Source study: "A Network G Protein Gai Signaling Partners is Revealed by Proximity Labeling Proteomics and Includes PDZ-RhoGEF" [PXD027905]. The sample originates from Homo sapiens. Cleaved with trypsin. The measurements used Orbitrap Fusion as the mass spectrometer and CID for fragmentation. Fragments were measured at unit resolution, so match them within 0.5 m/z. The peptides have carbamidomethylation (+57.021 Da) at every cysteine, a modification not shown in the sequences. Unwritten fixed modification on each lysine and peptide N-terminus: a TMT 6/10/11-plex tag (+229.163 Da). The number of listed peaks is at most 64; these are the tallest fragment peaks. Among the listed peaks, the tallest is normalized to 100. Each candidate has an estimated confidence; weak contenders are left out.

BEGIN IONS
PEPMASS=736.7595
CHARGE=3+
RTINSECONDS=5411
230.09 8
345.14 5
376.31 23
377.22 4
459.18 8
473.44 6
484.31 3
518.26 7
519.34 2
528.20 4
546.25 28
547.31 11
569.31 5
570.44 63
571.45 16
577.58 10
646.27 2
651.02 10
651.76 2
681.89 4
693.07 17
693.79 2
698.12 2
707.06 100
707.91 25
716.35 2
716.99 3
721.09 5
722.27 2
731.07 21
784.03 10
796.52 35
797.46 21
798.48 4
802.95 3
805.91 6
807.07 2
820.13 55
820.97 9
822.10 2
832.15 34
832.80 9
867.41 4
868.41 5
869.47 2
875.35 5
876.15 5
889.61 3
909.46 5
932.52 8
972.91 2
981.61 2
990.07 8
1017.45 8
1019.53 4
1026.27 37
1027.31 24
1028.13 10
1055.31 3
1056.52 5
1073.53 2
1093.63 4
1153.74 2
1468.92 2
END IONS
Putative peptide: DNSPPPAFKPEPPK
Reliability: almost certain, 99%
Mods: only the fixed ones
Mass error: +0.4 ppm
Matched intensity: 65%
Bond coverage: 10 of 13
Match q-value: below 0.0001
Source protein: Tight junction protein 2 (TJP2, Q9UDY2)
Protein positions: 984-997
Protein's organism: Homo sapiens
Observed mass: 2207.257 Da
Residues the ladder does not order: P6-A7, P10-E11
Interpreted peaks: {"b2++": 230.09, "b1+": 345.14, "y1+": 376.31, "y1+ M+1": 377.22, "b2+": 459.18, "y2+": 473.44, "a3+": 518.26, "b3+": 546.25, "b3+ M+1": 547.31, "y3+": 570.44, "y3+ M+1": 571.45, "y6++": 577.58, "y7++": 651.02, "b9++": 707.06, "parent-H2O+++": 731.07, "y5+": 796.52, "y5+ M+1": 797.46, "b11++": 820.13, "y11++": 832.15, "b12++": 868.41, "y13++": 932.52, "y6+": 1153.74, "y9+": 1468.92}